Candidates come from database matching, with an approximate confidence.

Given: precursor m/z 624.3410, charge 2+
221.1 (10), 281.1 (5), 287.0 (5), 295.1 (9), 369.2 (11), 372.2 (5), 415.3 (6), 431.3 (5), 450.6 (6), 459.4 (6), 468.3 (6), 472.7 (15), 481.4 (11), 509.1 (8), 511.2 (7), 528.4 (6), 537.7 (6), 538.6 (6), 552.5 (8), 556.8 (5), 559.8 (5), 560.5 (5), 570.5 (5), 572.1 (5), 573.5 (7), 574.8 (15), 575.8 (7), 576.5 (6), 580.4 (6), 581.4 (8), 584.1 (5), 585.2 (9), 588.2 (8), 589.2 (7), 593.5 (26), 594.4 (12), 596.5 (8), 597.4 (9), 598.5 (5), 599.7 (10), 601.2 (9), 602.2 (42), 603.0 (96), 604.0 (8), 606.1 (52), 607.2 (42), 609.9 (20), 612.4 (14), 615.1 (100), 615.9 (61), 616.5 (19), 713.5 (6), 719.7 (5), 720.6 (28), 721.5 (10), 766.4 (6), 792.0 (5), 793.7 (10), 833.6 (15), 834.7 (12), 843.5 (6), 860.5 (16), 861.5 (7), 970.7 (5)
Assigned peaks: 287.0 b3 | 415.3 b4 | 459.4 y4 | 481.4 y8 2+ | 511.2 b5-NH3 | 528.4 b5 | 573.5 y5 | 574.8 y10 2+ | 615.1 p-H2O 2+ | 720.6 y6 | 721.5 y6 isotope | 833.6 y7 | 843.5 b8-NH3 | 860.5 b8 | 861.5 b8 isotope
Peptide matches: {"[Carbamyl]-GADQIFNALKK": "moderate"}

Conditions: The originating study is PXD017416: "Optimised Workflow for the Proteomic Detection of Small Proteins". The sample under study is from Bacillus subtilis subsp. subtilis str. 168. The sample was digested using trypsin. Fragmentation was carried out by CID. Fragments were measured at unit resolution, so match them within 0.5 m/z.